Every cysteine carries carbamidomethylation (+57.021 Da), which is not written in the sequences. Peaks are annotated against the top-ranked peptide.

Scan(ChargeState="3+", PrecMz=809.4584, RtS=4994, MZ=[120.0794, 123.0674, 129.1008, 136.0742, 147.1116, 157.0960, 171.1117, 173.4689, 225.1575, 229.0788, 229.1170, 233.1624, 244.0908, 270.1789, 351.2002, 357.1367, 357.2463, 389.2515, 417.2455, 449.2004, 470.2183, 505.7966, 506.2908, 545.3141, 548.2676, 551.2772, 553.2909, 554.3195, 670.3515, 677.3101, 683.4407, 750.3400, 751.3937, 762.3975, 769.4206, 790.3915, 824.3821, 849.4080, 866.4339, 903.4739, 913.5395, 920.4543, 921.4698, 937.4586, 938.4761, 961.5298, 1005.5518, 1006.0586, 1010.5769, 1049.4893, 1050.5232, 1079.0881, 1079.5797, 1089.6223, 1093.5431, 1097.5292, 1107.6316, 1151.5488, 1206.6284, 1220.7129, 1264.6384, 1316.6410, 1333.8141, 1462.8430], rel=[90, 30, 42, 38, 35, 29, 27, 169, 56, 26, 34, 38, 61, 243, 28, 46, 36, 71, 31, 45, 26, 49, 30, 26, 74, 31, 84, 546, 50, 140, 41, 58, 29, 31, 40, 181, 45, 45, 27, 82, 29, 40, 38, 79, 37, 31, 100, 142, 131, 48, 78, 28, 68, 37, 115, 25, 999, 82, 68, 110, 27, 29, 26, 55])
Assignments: 147.1116 y1 +K | 357.2463 y3 +PI | 683.4407 y6 +KPT | 1010.5769 y9 +PTE | 505.7966 y9++ | 1107.6316 y10 +P | 554.3195 y10++ | 1220.7129 y11 +I | 1462.8430 y13 +EI | 1005.5518 y18++ | 1079.0881 y19++ +F | 157.0960 b2 +VG | 270.1789 b3 +I | 417.2455 b4 +F | 1093.5431 b10 | 1206.6284 b11 +I | 1089.6223 y10-H2O | 545.3141 y10-H2O++ | 129.1008 a2 | 389.2515 a4 | 171.1117 GI internal | 229.1170 VE internal | 449.2004 PTSY internal | 548.2676 PTSYV internal | 553.2909 PPTEK internal | 677.3101 PTSYVE internal | 120.0794 Imm-F | 136.0742 Imm-Y | 1006.0586 y18++ isotope
Best match: VGIFPTSYVEIIPPTEKPTPIK
Estimated confidence: 0.99
Mods: none | Formula: C116H184N24O32 | Theoretical neutral mass: 2425.3508 Da | Error: +1.0 ppm | Matched intensity: 66% | Backbone bonds with an ion: 11 of 21 | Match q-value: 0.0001 | Order not fixed by the main ion series: V1-G2, P5-V9, P14-E16, K17-T19, P20-I21

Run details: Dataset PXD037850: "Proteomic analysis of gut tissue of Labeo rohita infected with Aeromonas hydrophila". Derived from Labeo rohita. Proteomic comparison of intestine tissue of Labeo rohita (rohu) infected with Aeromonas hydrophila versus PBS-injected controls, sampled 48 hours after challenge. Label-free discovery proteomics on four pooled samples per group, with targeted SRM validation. Experimental condition: material: intestine tissue; treatment: vehicle (PBS injection); time: 48 hours post infection. Digest: trypsin. Acquisition: HCD on Orbitrap Fusion.